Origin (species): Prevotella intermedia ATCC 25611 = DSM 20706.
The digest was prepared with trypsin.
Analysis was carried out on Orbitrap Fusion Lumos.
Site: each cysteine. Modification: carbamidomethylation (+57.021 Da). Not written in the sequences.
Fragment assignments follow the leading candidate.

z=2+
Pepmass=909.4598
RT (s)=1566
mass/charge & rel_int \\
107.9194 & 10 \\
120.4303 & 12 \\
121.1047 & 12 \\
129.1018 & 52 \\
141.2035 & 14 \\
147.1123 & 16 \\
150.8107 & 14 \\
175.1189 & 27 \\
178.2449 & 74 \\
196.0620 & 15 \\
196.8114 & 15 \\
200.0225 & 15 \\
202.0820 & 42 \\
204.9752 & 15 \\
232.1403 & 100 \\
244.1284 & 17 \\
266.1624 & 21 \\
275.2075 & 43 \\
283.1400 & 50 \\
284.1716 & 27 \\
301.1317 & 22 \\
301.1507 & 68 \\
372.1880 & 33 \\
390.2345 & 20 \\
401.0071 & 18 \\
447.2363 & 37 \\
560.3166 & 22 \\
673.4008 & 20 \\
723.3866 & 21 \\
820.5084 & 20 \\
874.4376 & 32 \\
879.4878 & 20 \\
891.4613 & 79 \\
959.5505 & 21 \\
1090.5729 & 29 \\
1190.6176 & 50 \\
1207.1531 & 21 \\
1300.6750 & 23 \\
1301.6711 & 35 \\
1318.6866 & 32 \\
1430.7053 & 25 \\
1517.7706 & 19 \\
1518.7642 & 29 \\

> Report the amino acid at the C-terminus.
That is lysine (K).

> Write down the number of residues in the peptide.
Residues: 16.

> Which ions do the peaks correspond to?
301.1507: b3; 129.1018: y1-H2O; 1190.6176: y10; 283.1400: b3-H2O; 202.0820: b2; 447.2363: y3; 1301.6711: y11-H2O isotope; 372.1880: b4; 1318.6866: y11; 1518.7642: y13 isotope; 284.1716: y2; 1300.6750: y11-H2O; 560.3166: y4; 266.1624: y2-H2O; 673.4008: y5; 1517.7706: y13; 147.1123: y1

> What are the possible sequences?
NSVAQQTSSNQILYHK, probability 99%